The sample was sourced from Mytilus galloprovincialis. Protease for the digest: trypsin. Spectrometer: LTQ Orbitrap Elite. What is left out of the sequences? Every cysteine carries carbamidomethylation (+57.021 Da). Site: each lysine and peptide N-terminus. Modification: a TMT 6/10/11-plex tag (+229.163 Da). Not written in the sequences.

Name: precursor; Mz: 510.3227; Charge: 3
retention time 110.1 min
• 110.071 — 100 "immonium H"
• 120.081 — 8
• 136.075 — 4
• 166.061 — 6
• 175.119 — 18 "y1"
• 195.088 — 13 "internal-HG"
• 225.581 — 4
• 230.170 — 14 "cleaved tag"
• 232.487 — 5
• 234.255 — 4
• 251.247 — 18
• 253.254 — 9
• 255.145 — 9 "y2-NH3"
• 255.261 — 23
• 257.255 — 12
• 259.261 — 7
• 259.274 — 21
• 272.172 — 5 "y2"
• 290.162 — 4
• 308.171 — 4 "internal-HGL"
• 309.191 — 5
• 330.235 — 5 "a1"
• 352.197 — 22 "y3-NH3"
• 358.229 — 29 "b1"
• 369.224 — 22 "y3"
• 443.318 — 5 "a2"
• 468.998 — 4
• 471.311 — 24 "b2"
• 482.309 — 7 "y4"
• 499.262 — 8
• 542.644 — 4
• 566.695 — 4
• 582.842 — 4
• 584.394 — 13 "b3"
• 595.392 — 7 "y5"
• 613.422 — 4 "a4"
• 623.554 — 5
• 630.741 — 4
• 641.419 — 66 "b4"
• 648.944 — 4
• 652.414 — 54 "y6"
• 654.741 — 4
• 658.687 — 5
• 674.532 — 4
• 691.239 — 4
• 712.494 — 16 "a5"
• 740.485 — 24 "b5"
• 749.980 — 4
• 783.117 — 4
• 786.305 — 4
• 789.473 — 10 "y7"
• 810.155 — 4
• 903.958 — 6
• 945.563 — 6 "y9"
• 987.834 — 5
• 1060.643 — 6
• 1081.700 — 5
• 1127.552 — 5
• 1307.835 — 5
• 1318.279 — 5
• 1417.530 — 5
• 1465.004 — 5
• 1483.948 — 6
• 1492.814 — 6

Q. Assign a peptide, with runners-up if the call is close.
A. QILGVHGLLPPR
Estimated probability: 99%
Lower-ranked matches: none found

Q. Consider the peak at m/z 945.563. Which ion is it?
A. It is y9 at m/z 945.563: the last 9 residues (GVHGLLPPR), charge 1+.

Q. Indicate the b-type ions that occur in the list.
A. b1, b2, b3, b4 and b5.